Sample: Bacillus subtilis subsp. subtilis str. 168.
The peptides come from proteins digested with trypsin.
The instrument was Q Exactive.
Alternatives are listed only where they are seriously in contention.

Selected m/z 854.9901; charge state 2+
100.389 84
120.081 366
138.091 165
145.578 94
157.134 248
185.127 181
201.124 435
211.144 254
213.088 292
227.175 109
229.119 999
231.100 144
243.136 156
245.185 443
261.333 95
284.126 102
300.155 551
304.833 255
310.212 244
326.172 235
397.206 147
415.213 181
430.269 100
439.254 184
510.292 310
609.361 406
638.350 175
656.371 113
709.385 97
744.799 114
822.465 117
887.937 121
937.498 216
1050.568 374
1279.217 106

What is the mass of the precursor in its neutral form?
Subtract 1.00728 from the m/z and multiply the result by 2: 1707.966 Da.

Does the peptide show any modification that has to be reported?
None.

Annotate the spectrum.
245.185 (y2), 229.119 (b2), 300.155 (b3), 397.206 (b4), 510.292 (b5), 609.361 (b6), 937.498 (b9), 227.175 (y2-H2O), 201.124 (a2), 157.134 (internal AL-CO), 185.127 (internal AL), 211.144 (internal PL), 243.136 (internal IE), 310.212 (internal PLV), 439.254 (internal PLVE), 638.350 (internal PLVEAQ)

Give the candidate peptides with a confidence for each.
VEAPLVEAQLIETALL
Confidence: 99%
Other contenders: none

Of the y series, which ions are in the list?
y2.

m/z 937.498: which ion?
The peak at m/z 937.498 is b9: the first 9 residues (VEAPLVEAQ), charge 1+.